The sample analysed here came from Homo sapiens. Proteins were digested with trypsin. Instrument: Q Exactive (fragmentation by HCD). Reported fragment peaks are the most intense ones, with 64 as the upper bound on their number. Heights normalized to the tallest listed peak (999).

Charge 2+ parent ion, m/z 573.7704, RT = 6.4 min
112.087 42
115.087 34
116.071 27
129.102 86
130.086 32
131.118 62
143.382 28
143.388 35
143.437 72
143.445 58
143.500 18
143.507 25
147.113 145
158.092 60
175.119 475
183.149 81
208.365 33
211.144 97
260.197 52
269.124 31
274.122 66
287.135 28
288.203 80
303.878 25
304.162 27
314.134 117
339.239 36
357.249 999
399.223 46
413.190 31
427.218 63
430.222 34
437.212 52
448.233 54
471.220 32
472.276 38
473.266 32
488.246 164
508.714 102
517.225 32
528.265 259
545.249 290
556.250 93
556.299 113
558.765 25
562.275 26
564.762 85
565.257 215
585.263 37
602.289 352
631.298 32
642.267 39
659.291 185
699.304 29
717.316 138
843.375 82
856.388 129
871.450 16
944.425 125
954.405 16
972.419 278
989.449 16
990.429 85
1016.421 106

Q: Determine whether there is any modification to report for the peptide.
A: Yes, record carbamidomethylation on C2.

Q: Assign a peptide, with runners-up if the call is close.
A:
* LC(cam)RDNPSER - 99%

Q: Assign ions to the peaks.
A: 112.087 immonium R-NH3, 158.092 y1-NH3, 175.119 y1, 274.122 b2, 287.135 y2-NH3, 304.162 y2, 314.134 PSE internal, 430.222 b3, 437.212 y7++, 471.220 y4-NH3, 488.246 y4, 508.714 y8-NH3++, 517.225 y8++, 545.249 b4, 564.762 precursor-H2O++, 565.257 precursor-NH3++, 585.263 y5-NH3, 602.289 y5, 631.298 a5, 642.267 b5-NH3, 659.291 b5, 699.304 y6-H2O, 717.316 y6, 843.375 b7, 856.388 y7-NH3, 944.425 a8, 954.405 b8-H2O, 972.419 b8, 1016.421 y8-NH3

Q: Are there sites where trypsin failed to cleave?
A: 1, located after R3.

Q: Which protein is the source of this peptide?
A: cGMP-dependent protein kinase 1 (PRKG1, Q13976), residues 594 to 602.